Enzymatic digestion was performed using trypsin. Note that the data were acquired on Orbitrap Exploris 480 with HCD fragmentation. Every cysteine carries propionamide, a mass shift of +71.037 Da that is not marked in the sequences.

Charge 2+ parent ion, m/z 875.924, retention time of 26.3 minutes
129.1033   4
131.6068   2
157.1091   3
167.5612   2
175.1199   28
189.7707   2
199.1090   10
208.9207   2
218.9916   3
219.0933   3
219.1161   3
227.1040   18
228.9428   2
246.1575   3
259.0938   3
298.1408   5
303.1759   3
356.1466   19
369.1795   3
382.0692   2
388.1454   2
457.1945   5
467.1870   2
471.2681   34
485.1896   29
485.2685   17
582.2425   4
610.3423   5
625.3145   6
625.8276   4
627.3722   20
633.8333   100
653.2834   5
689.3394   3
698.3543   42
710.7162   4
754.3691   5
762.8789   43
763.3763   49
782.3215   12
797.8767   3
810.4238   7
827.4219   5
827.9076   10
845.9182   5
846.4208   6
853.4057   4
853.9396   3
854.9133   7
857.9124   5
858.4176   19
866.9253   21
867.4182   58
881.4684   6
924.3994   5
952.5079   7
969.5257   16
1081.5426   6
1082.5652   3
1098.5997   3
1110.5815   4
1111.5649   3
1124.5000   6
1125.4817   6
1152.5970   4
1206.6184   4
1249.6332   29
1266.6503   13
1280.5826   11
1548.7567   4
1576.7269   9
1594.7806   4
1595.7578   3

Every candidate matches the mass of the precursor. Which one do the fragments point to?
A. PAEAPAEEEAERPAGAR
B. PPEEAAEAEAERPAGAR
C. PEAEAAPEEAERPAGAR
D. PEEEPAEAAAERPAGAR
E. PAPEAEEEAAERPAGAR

PEEEPAEAAAERPAGAR, option D. b and y ions that find a matching peak: 10 for A, 8 for B, 11 for C, 20 for D and 8 for E.

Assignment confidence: 99%
What each peak is:
| m/z | ion |
|---|---|
| 157.1091 | y(1)-18 |
| 175.1199 | y(1) |
| 199.1090 | a(2) |
| 227.1040 | b(2) |
| 246.1575 | y(2) |
| 259.0938 | internal EE |
| 298.1408 | internal EPA |
| 303.1759 | y(3) |
| 356.1466 | b(3) |
| 369.1795 | internal PAEA |
| 457.1945 | a(4) |
| 471.2681 | y(5) |
| 485.1896 | b(4) |
| 485.2685 | y(10)^2 |
| 582.2425 | b(5) |
| 610.3423 | y(6)-17 |
| 625.3145 | y(13)-17^2 |
| 627.3722 | y(6) |
| 633.8333 | y(13)^2 |
| 653.2834 | b(6) |
| 698.3543 | y(14)^2 |
| 754.3691 | y(15)-17^2 |
| 762.8789 | y(15)^2 |
| 763.3763 | y(15)^2 13C |
| 782.3215 | b(7) |
| 810.4238 | y(8)-17 |
| 866.9253 | prec-18^2 |
| 867.4182 | prec-17^2 |
| 881.4684 | y(9)-17 |
| 924.3994 | b(9) |
| 952.5079 | y(10)-17 |
| 969.5257 | y(10) |
| 1081.5426 | y(11)-17 |
| 1249.6332 | y(13)-17 |
| 1266.6503 | y(13) |
| 1280.5826 | b(12) |
| 1576.7269 | b(16) |